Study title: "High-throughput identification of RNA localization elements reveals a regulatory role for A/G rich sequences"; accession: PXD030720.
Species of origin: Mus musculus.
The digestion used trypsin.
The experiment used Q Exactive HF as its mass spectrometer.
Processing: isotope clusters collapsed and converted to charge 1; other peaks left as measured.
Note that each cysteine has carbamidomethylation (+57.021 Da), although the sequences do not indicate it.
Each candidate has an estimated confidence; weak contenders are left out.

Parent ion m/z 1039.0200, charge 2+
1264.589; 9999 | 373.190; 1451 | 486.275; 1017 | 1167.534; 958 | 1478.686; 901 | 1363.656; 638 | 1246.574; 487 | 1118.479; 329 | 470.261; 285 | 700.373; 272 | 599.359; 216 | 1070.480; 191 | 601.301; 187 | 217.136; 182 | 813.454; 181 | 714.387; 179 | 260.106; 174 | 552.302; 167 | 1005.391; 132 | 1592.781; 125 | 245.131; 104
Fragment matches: 1070.480 = y10, 1167.534 = y11 +P, 1264.589 = y12 +P, 1363.656 = y13 +V, 1478.686 = y14 +D, 245.131 = b2 +IM, 373.190 = b3 +Q, 486.275 = b4 +L, 599.359 = b5 +L, 714.387 = b6 +D, 813.454 = b7 +V, 1246.574 = y12-H2O, 217.136 = a2, 260.106 = MQ internal, 470.261 = QLLD internal
Proposed sequence: IMQLLDVPPGEESGGYMIK [0.90]
Molecular formula: C92H149N21O29S2; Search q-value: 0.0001; Protein: Phenylalanine--tRNA ligase beta subunit (Farsb, Q9WUA2); Protein's organism: Mus musculus